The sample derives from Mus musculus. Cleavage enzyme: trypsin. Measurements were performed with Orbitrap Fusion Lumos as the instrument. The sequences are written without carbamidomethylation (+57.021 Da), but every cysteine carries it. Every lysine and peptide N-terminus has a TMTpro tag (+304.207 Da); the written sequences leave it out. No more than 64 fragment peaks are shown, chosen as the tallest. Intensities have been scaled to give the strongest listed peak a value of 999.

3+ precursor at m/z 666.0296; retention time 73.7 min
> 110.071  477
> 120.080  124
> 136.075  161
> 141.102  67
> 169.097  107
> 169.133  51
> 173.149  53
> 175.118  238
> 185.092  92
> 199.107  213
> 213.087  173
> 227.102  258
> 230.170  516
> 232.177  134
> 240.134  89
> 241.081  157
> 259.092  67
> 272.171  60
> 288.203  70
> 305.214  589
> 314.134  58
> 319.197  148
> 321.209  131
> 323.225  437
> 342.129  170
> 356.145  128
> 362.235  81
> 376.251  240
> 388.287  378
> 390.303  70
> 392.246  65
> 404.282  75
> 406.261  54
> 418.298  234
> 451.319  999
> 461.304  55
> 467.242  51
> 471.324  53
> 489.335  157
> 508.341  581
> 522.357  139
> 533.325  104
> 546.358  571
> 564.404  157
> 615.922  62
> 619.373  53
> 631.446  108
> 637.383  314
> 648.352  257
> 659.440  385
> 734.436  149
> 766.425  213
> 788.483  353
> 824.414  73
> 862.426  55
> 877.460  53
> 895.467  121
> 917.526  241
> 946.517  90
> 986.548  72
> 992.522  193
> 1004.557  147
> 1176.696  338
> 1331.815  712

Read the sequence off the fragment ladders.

Taking the precursor at m/z 666.0296 with its charge of 3+, we get a neutral mass of 1995.067 Da.

y ladder from the C-terminus, baseline water + proton = 19.018:
y1 451.319: +432.301 = K(+304.21)
y2 508.341: +57.022 = G
y3 637.383: +129.042 = E
y4 766.425: +129.042 = E
y5 895.467: +129.042 = E
y6 992.522: +97.055 = P
The last y ion falls 1003.55 short of MH+, which corresponds to an unassigned stretch

Series: b; read from: N-terminus; start: a proton (1.007):
b1 376.251: +375.244 = A with the terminal +304.21
b2 489.335: +113.084 = L/I
b3 546.358: +57.023 = G
b4 659.440: +113.082 = L/I
b5 788.483: +129.043 = E
b6 917.526: +129.043 = E
b7 1004.557: +87.031 = S

Result: ALGLEESPEEEGK, 1995.066 Da (calculated). Caveat: nothing in these steps tells L from I.

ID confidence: 99%
Peak identities:
m/z 451.319: y1
m/z 508.341: y2
m/z 637.383: y3
m/z 319.197: y3++
m/z 766.425: y4
m/z 895.467: y5
m/z 992.522: y6
m/z 376.251: b1
m/z 489.335: b2
m/z 546.358: b3
m/z 659.440: b4
m/z 788.483: b5
m/z 917.526: b6
m/z 1004.557: b7
m/z 619.373: y3-H2O
m/z 877.460: y5-H2O
m/z 471.324: b2-H2O
m/z 986.548: b7-H2O
m/z 631.446: a4
m/z 314.134: ESP internal
m/z 356.145: PEE internal
m/z 305.214: intact tag